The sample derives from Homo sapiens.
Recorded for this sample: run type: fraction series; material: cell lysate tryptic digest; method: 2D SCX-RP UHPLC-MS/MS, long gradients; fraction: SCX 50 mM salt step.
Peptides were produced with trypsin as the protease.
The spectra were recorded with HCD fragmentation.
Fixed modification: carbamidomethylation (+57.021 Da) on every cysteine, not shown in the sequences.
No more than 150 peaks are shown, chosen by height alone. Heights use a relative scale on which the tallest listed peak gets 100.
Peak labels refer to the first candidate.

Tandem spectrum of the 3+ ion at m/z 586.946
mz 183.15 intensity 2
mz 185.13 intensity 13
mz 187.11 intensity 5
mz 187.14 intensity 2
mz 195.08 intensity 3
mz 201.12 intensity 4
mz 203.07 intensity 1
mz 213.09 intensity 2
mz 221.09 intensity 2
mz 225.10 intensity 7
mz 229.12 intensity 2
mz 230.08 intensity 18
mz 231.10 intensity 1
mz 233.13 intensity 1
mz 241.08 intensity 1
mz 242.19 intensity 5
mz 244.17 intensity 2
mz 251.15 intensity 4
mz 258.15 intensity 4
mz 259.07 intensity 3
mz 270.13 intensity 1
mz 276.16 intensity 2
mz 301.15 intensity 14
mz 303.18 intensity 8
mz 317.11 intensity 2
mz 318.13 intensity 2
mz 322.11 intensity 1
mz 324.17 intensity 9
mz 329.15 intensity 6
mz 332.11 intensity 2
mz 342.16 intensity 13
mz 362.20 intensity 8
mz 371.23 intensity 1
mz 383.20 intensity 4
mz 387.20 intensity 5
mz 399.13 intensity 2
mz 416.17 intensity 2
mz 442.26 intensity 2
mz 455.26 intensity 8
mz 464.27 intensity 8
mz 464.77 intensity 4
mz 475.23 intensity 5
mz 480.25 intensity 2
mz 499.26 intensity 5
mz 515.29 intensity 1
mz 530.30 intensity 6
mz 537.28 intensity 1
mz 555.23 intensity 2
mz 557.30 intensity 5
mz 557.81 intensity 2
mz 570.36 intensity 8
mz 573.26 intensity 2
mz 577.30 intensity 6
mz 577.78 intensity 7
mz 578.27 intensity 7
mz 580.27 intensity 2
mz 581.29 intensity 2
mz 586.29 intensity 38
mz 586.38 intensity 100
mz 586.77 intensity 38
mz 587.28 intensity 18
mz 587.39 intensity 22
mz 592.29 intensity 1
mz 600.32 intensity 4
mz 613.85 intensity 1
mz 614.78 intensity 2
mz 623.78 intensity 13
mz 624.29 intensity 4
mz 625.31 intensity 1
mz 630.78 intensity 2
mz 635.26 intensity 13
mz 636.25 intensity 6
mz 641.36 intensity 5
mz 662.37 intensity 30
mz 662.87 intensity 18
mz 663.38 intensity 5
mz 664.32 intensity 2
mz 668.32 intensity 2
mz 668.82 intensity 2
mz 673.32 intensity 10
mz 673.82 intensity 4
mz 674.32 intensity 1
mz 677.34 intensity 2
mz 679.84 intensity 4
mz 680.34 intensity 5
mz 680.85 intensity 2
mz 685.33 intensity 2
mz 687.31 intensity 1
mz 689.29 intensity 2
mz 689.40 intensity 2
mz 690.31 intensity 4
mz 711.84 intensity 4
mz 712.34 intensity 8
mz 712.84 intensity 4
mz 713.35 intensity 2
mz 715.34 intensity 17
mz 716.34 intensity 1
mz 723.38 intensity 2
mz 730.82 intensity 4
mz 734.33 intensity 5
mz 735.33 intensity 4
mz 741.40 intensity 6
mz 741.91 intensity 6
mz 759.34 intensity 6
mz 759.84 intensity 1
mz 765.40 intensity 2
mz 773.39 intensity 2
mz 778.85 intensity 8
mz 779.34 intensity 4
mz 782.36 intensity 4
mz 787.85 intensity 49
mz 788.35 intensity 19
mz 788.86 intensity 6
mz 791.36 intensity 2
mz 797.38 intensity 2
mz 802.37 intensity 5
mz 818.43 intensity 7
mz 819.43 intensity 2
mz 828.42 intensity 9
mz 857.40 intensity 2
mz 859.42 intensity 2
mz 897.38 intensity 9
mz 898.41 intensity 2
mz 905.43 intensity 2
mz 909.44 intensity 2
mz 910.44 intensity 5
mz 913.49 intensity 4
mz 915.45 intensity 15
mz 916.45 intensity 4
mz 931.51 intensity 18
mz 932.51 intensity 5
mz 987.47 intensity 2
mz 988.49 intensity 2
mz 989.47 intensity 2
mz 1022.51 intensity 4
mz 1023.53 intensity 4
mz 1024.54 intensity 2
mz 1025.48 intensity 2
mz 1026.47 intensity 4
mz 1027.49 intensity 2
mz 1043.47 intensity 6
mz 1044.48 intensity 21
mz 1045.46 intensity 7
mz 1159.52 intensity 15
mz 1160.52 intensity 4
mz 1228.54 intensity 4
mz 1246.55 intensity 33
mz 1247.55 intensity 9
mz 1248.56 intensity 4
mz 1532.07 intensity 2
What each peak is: 362.20 y3, 499.26 y4, 828.42 y7, 915.45 y8, 1159.52 y10, 580.27 y10^2, 1246.55 y11, 623.78 y11^2, 673.32 y12^2, 730.82 y13^2, 759.34 y14^2, 787.85 y15^2, 185.13 b2, 715.34 b8, 1044.48 b11, 258.15 y2-NH3, 898.41 y8-NH3, 1228.54 y11-H2O, 614.78 y11-H2O^2, 664.32 y12-H2O^2, 778.85 y15-H2O^2, 779.34 y15-NH3^2, 1026.47 b11-H2O, 690.31 b14-H2O^2, 187.11 int VS, 201.12 int SL, 203.07 int SD, 225.10 int SH, 230.08 int GGD, 329.15 int GGDV, 332.11 int SDQ(+0.98), 624.29 y11^2+i, 673.82 y12^2+i, 674.32 y12^2+2i, 716.34 b8+i, 759.84 y14^2+i, 788.35 y15^2+i, 788.86 y15^2+2i, 916.45 y8+i, 1160.52 y10+i, 1247.55 y11+i, 1248.56 y11+2i
Assignment: ALGGDVSDQ(+0.98)SLESHSQK, probability 99%
Chemical formula: C71H115N21O31; Cleavages seen: 12 of 16; Protein match: G patch domain-containing protein 8 (GPATCH8, Q9UKJ3); Precursor neutral mass: 1757.816 Da